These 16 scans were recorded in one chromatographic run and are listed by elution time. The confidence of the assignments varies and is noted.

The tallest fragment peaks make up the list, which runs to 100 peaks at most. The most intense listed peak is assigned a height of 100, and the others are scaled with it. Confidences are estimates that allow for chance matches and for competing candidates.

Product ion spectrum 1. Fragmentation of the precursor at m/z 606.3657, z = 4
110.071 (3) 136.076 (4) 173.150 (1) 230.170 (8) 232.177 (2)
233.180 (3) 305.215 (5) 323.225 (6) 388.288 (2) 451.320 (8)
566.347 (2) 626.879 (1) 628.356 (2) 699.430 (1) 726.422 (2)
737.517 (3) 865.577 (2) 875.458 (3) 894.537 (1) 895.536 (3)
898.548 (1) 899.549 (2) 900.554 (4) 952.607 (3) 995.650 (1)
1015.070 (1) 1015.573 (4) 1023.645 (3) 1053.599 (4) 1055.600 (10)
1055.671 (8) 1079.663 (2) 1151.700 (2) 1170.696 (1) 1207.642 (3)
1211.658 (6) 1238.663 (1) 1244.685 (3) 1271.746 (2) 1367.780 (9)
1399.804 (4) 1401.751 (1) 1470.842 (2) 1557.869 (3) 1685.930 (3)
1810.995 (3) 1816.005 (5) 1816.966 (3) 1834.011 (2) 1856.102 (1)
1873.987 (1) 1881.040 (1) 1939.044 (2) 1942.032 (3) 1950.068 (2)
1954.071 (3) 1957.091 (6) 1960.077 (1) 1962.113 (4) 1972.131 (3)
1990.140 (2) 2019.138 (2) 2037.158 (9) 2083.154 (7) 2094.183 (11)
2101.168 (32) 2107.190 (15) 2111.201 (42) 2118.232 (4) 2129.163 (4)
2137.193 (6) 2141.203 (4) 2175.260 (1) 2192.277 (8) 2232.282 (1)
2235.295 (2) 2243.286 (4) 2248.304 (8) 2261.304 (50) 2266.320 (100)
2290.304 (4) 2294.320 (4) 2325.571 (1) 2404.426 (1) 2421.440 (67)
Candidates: no reliable match

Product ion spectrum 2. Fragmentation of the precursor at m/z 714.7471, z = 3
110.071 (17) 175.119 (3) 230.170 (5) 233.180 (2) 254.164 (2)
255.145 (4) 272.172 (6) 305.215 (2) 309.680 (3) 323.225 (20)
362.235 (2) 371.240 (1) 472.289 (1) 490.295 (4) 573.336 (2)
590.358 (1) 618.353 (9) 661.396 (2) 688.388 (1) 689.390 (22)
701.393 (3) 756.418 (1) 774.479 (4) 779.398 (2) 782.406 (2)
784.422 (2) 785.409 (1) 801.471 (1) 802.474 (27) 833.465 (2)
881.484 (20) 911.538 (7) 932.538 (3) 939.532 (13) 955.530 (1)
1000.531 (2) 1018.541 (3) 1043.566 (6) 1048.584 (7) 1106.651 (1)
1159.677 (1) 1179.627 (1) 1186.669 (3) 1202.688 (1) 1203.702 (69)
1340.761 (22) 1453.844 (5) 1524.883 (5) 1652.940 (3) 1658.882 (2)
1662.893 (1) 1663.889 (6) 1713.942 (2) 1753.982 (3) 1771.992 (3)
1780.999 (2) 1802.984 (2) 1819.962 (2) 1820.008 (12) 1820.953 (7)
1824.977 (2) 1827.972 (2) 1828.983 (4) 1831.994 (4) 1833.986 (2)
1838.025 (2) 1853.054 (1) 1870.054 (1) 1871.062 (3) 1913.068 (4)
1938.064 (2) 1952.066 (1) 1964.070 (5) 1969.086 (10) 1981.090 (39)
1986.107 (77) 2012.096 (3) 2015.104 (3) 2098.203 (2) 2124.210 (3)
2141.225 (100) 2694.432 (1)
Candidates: none found

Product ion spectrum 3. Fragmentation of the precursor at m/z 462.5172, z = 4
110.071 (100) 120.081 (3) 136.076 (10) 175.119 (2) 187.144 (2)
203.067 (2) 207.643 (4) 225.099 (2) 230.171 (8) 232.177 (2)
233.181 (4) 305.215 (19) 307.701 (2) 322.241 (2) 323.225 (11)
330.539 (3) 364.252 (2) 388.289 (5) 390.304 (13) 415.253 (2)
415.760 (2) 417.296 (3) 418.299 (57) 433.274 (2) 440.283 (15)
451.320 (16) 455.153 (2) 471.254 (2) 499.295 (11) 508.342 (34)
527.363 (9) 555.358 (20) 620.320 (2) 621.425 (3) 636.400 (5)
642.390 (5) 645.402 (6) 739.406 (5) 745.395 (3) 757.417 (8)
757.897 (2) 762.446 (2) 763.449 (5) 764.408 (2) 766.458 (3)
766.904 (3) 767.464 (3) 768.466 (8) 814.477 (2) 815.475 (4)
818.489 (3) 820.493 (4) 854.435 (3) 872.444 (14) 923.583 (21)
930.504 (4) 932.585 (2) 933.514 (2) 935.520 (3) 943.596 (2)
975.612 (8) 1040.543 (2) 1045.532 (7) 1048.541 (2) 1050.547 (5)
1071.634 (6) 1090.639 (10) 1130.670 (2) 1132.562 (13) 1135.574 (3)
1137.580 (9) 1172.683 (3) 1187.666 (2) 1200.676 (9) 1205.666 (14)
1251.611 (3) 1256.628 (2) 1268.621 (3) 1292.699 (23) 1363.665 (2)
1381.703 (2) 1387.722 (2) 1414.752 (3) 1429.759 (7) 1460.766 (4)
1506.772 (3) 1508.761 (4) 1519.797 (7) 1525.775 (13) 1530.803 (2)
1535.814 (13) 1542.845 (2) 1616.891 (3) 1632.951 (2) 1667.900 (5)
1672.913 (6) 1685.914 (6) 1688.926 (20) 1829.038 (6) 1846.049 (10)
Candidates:
  (+304.21)-HIVNVC(+57.02)PSAGGK(+304.21) (0.50)
Peak labels: immonium H at 110.07; tag ion at 305.22; y1 at 451.32; y2 at 508.34; a2 at 527.36; b2 at 555.36; y4 at 636.40; b4 at 768.47; y6 at 820.49; y10 at 1292.70

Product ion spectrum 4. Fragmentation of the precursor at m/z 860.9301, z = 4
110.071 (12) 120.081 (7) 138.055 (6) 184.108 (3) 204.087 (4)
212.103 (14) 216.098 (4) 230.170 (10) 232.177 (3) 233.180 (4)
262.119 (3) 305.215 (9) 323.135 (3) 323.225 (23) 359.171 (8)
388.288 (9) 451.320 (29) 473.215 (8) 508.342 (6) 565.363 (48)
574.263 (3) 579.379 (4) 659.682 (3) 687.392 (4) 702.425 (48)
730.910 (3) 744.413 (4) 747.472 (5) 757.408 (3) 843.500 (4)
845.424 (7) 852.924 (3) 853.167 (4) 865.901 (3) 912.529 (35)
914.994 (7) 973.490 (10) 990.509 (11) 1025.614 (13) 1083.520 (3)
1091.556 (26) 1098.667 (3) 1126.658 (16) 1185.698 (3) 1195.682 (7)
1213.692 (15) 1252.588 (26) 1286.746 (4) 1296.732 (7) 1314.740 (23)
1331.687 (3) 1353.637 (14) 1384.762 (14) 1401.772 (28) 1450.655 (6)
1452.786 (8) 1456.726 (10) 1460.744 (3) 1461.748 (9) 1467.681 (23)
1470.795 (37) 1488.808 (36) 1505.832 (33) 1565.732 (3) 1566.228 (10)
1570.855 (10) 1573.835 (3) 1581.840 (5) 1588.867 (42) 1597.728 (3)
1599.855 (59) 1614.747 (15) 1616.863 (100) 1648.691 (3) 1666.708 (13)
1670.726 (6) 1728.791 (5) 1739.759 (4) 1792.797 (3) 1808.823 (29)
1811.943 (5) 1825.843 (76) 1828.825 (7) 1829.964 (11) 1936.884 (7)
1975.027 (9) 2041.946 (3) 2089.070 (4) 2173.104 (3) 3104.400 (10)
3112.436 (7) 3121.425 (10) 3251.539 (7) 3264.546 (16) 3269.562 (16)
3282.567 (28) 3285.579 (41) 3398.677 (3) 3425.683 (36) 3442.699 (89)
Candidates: unknown

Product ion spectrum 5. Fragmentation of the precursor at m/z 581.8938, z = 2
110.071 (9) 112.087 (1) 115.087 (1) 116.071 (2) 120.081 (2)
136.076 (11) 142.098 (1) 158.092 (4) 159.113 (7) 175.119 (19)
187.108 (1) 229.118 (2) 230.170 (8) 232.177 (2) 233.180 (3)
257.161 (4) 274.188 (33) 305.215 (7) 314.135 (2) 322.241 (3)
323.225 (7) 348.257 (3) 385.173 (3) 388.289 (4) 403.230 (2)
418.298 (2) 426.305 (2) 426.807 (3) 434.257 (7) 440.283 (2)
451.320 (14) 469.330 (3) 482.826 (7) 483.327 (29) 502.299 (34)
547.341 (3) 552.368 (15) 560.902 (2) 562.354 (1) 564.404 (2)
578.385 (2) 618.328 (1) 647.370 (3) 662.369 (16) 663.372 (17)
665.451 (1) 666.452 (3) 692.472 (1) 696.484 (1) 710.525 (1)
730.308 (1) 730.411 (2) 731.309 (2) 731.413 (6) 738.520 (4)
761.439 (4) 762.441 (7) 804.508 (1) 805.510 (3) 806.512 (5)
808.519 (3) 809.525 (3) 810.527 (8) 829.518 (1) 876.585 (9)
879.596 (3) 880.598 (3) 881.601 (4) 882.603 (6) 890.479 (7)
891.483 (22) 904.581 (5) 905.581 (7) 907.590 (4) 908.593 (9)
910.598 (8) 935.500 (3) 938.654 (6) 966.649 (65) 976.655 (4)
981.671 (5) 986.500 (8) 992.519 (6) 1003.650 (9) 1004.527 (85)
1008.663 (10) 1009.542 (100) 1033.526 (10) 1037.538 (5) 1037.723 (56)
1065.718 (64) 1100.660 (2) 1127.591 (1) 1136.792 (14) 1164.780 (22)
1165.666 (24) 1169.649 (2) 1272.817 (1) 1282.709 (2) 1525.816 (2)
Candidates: no peptide assigned

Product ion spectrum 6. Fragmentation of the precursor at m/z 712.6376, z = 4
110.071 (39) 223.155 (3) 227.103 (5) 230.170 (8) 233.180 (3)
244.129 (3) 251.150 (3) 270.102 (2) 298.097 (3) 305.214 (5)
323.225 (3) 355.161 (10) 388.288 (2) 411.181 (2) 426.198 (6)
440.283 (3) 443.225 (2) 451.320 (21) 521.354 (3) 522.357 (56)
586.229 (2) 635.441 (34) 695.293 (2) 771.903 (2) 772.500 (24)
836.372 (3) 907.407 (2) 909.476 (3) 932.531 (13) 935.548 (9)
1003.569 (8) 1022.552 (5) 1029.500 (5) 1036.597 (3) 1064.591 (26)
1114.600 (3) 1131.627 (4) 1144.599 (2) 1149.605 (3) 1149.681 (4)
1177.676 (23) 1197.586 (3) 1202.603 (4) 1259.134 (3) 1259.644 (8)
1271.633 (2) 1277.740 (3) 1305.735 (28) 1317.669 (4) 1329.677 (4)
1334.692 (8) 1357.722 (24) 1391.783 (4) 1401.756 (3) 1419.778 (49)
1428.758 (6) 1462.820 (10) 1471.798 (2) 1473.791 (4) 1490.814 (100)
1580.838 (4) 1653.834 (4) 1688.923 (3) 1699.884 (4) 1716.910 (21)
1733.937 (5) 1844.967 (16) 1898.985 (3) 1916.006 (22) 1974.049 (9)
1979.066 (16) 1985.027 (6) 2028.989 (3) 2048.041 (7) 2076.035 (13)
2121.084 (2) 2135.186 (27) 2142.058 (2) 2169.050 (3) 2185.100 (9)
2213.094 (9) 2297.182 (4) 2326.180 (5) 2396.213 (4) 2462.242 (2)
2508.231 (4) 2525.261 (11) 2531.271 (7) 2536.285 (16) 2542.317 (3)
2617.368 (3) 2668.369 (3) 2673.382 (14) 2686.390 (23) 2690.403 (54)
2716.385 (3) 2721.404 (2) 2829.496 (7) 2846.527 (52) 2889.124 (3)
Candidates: no peptide assigned

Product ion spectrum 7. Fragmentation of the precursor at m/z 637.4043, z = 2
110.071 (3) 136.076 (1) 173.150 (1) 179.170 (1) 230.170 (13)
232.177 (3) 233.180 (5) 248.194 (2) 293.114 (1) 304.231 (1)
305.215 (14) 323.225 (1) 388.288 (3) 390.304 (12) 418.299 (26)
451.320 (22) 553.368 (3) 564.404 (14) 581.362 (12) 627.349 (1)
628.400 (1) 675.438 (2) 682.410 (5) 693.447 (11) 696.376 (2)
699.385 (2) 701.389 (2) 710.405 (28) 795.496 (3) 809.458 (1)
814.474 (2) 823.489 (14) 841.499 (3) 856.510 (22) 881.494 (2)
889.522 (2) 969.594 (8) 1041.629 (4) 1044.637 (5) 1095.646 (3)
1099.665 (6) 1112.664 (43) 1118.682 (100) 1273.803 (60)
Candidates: no peptide assigned

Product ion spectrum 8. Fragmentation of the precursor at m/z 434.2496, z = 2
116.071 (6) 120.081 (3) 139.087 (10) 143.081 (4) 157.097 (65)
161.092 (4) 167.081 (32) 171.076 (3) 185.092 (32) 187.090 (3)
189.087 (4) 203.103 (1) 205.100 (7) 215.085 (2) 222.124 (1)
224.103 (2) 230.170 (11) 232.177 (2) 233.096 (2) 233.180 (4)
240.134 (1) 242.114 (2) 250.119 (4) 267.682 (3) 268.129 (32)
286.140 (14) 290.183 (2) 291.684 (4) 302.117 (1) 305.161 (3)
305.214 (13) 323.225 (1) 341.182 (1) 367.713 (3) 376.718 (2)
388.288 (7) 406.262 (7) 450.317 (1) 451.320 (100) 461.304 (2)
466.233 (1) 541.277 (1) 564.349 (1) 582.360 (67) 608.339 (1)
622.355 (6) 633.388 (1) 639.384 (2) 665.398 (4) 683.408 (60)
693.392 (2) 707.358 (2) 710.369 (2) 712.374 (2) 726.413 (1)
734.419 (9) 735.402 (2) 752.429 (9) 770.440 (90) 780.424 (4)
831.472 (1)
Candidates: not identified

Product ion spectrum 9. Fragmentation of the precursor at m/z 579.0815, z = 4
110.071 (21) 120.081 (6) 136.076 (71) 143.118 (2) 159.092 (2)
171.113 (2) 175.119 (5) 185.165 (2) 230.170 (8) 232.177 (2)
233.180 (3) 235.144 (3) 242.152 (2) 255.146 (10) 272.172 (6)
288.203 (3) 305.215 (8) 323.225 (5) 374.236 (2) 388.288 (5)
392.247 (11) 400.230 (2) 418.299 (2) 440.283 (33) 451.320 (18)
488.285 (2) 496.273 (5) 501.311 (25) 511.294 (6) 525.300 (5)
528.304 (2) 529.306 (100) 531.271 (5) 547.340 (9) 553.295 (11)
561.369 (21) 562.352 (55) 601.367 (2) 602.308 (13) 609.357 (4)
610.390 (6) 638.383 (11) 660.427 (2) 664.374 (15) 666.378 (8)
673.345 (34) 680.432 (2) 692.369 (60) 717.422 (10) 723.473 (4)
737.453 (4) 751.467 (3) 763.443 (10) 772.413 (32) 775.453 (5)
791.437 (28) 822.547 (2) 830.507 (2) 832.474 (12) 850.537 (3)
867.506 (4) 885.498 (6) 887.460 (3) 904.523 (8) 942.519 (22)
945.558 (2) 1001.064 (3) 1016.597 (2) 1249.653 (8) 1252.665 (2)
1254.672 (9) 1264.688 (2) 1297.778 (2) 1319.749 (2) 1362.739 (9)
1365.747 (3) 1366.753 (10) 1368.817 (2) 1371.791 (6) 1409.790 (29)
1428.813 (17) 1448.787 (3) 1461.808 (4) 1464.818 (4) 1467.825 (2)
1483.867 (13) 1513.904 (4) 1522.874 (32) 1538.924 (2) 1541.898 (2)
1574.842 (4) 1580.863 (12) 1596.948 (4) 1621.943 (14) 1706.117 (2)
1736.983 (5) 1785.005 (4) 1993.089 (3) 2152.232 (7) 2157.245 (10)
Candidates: unknown

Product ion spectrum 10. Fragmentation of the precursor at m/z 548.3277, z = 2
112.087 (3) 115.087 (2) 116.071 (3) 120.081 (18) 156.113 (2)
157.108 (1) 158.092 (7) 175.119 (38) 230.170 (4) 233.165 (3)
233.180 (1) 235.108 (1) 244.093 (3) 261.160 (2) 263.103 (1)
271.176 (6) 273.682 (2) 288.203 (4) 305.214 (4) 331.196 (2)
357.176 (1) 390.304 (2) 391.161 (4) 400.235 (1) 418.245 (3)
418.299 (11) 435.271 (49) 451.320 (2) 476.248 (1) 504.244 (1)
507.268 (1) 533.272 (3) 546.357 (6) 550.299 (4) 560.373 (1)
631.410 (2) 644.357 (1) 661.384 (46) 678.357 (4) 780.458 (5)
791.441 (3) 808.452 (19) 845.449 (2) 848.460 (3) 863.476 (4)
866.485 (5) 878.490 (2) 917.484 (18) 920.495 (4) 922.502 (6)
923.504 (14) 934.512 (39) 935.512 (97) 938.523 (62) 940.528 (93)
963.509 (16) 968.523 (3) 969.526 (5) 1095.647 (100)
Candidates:
  (+304.21)-AVADFLR (0.50)
Peak labels: immonium R-NH3 at 112.09; immonium F at 120.08; y1-H2O at 157.11; y1-NH3 at 158.09; y1 at 175.12; y2-NH3 at 271.18; y2 at 288.20; tag ion at 305.21; y3-NH3 at 418.25; y3 at 435.27; y4-NH3 at 533.27; b3 at 546.36; y4 at 550.30; b4 at 661.38; a5 at 780.46; b5 at 808.45; parent at 1095.65

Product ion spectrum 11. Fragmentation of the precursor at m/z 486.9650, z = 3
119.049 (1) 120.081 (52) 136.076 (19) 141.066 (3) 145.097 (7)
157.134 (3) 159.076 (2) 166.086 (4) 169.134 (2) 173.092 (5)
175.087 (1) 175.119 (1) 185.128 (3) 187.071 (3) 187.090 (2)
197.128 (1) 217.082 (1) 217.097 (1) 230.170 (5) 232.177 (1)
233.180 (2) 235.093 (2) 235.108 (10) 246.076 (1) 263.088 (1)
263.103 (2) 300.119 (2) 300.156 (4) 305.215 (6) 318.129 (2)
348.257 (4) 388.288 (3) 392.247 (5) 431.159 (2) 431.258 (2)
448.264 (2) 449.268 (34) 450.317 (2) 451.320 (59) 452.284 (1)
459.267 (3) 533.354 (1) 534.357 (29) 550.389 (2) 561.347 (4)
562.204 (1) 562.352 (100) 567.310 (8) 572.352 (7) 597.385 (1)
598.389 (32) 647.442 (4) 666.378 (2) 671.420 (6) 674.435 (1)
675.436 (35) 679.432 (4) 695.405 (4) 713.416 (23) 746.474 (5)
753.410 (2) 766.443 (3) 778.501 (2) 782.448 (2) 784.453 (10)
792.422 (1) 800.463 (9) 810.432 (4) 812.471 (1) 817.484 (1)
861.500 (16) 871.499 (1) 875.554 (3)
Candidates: unknown

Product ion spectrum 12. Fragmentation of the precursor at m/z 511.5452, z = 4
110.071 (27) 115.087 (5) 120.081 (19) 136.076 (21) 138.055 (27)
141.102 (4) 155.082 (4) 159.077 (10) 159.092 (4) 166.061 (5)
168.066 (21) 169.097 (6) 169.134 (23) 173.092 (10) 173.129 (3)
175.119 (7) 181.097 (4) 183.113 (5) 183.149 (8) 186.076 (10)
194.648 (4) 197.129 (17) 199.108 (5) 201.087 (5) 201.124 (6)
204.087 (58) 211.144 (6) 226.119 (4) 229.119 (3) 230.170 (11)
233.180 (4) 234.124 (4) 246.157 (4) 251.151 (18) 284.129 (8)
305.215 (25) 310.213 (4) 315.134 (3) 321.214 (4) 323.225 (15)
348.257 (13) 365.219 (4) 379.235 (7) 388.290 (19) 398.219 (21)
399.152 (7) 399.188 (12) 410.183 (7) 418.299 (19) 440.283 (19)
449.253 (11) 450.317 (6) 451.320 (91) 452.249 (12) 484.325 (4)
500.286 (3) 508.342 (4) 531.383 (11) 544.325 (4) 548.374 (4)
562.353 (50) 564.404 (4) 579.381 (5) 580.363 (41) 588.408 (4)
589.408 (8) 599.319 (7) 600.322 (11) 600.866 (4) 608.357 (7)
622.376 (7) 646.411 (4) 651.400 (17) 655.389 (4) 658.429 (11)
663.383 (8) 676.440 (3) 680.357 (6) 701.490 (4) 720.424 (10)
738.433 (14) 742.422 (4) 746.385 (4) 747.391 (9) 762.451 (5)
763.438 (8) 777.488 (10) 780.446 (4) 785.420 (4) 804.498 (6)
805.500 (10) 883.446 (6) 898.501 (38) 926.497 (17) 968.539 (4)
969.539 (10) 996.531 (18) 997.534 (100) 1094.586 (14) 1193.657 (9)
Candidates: unidentified

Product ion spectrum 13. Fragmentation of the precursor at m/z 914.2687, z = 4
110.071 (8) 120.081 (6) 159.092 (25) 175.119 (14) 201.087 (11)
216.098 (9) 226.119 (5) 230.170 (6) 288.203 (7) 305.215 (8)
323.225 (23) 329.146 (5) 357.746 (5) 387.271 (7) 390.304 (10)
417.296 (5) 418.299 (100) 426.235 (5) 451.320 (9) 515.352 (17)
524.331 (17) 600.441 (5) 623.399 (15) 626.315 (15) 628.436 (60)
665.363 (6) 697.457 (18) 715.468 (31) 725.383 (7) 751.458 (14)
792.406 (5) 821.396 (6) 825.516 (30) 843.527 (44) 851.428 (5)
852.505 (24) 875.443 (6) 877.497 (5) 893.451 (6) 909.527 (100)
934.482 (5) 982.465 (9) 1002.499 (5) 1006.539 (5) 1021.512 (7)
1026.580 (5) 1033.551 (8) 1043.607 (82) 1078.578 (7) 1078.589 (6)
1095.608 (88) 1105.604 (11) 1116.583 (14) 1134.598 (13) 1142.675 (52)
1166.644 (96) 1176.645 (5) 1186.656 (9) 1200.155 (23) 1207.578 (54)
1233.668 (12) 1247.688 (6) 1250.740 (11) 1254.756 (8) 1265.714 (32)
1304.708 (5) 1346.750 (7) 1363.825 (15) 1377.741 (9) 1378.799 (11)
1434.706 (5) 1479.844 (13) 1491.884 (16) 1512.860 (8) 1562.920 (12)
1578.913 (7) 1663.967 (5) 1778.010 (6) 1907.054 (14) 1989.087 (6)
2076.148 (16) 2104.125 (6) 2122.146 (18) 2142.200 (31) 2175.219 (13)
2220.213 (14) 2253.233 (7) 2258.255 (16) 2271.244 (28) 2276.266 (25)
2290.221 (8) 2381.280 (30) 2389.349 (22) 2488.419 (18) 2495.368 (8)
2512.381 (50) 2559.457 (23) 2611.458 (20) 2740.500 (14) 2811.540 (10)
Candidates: no reliable match

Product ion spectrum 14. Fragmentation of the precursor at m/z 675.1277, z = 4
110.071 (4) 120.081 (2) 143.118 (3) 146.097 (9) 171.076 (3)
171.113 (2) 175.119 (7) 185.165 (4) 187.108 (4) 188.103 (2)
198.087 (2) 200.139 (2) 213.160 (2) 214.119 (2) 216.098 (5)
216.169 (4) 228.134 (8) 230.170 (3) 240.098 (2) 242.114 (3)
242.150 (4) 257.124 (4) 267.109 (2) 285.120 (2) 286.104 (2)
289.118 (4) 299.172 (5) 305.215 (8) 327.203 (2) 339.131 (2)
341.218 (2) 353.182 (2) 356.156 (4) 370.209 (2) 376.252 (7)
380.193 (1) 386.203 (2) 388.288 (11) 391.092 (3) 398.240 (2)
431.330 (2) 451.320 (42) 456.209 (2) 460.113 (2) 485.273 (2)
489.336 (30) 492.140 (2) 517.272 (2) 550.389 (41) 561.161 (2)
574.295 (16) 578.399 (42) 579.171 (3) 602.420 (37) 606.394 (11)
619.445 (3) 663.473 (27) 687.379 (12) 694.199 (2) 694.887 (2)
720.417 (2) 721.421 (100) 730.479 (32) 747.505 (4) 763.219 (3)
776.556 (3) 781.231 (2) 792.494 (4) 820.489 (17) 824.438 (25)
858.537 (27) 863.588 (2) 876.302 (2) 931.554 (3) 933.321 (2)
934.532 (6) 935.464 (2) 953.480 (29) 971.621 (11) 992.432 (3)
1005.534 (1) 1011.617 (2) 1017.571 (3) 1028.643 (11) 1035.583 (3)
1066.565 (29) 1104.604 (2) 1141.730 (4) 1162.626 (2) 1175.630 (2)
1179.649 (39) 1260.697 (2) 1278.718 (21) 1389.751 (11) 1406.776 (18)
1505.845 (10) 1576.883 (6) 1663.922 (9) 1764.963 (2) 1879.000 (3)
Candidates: none found

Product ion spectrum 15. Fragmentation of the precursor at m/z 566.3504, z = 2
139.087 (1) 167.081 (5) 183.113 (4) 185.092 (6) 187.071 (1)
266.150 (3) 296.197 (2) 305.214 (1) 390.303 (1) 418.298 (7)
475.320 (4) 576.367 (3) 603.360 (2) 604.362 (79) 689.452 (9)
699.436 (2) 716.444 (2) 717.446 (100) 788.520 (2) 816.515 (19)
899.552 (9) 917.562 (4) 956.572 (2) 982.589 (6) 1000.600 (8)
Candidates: no peptide assigned

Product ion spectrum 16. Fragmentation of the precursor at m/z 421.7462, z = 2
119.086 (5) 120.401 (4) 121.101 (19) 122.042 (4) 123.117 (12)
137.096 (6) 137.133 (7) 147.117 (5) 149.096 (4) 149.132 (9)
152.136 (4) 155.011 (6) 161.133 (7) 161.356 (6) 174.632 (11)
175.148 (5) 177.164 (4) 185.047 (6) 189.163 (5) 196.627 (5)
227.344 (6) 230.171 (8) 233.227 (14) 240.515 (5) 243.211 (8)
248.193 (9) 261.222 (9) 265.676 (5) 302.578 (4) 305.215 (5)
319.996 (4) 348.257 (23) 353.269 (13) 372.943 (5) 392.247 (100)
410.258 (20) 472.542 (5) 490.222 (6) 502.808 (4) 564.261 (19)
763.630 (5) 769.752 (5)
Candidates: no reliable match

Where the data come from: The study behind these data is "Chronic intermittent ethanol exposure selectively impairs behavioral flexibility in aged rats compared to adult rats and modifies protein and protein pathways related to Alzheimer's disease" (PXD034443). This one is from Rattus norvegicus. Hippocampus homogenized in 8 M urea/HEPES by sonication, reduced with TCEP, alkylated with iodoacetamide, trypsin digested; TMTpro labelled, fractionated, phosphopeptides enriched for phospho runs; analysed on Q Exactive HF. Recorded for this sample: material: hippocampus; time: young adult (8 weeks old at start); tmt mix: ethanol gavage and water gavage rats; fraction: 11. The digestion used trypsin. Instrument used: Q Exactive HF.